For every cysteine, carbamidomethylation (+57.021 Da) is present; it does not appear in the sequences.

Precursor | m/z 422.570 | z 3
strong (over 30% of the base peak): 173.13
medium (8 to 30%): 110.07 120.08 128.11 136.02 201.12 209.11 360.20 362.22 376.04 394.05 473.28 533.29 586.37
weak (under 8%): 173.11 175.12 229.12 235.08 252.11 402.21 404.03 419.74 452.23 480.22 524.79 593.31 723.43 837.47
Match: SIDLNHLIGQR - 0.99
Modifications: none; Bonds covered: 7 of 10; Neutral mass: 1264.688 Da; Residues whose order the peaks leave open: S1-I2, D3-L4, G9-Q10
Interpreted peaks:
- 173.13: a2
- 473.28: y4
- 533.29: y9(2+)
- 201.12: b2
- 586.37: y5
- 360.20: y3
- 362.22: y6(2+)
- 110.07: H immonium
- 723.43: y6
- 175.12: y1
- 837.47: y7
- 524.79: y9-NH3(2+)
- 480.22: internal-DLNH
- 252.11: internal-NH
- 229.12: internal-ID

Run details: Sample conditions: organism: Medusavirus; material: purified virus particles; extract: whole virion proteins, tryptic digest; genome: AP018495. Proteolysis was carried out with trypsin. Which instrument? Q Exactive Plus.